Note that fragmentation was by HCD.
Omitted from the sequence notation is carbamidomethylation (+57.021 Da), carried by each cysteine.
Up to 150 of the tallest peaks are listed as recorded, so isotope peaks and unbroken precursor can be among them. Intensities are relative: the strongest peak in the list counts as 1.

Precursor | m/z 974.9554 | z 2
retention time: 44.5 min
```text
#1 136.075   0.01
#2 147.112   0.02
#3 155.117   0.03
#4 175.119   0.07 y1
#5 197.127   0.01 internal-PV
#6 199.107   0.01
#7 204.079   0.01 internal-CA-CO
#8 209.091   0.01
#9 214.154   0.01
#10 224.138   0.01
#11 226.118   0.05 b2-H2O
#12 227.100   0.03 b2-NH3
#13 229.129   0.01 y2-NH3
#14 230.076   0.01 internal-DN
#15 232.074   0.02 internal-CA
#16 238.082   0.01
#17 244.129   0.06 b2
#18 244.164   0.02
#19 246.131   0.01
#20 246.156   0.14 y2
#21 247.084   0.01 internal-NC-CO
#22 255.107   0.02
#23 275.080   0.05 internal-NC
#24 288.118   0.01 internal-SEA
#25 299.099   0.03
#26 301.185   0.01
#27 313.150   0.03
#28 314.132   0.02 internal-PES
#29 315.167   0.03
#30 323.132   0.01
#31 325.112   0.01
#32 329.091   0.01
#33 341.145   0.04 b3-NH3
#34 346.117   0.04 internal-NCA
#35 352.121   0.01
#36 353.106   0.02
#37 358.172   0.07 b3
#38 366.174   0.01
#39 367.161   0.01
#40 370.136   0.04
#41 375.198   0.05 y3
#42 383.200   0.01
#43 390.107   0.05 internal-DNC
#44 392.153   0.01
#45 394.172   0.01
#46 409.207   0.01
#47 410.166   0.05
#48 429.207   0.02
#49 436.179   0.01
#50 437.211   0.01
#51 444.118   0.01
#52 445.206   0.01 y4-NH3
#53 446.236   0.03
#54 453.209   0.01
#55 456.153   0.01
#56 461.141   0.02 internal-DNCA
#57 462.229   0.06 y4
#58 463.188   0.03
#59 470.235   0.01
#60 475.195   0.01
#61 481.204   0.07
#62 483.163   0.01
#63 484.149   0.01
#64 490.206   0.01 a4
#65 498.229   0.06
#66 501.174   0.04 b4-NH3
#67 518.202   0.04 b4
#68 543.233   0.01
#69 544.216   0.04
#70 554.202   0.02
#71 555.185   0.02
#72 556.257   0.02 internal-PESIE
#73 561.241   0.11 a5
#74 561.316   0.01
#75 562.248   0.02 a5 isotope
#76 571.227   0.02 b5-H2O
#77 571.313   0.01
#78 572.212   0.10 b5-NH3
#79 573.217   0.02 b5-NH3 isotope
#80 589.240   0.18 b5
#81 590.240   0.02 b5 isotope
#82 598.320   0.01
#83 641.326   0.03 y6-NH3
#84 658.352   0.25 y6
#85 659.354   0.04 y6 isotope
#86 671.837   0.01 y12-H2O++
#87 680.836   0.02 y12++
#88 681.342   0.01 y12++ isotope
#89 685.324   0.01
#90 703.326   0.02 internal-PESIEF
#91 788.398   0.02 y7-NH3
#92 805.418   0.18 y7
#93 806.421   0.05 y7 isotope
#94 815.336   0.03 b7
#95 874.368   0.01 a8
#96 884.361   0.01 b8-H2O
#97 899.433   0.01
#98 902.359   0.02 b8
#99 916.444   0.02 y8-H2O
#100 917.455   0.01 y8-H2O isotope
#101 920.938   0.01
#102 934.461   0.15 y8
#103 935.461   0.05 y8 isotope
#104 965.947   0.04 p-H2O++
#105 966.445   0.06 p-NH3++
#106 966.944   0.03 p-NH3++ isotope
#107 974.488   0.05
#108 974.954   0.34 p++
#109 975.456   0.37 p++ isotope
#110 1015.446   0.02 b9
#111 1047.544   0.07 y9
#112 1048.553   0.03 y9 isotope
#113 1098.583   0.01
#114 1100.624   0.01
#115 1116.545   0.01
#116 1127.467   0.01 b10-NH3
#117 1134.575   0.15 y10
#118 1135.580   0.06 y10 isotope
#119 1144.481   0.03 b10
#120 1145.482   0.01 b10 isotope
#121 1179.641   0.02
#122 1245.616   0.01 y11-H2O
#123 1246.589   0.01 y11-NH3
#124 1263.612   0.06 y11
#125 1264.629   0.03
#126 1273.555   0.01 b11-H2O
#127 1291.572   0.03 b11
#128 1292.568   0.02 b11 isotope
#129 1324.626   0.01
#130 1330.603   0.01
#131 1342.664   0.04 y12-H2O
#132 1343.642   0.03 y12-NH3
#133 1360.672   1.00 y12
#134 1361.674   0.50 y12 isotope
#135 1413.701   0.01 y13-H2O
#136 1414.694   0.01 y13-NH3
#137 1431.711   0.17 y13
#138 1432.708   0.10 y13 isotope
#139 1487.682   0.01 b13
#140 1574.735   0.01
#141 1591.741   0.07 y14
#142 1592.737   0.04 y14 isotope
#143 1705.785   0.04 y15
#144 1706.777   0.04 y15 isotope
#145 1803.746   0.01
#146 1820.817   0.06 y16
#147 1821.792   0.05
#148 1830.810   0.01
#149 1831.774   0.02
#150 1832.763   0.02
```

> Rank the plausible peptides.
KDNCAPESIEFPVSEAR (confidence 0.99)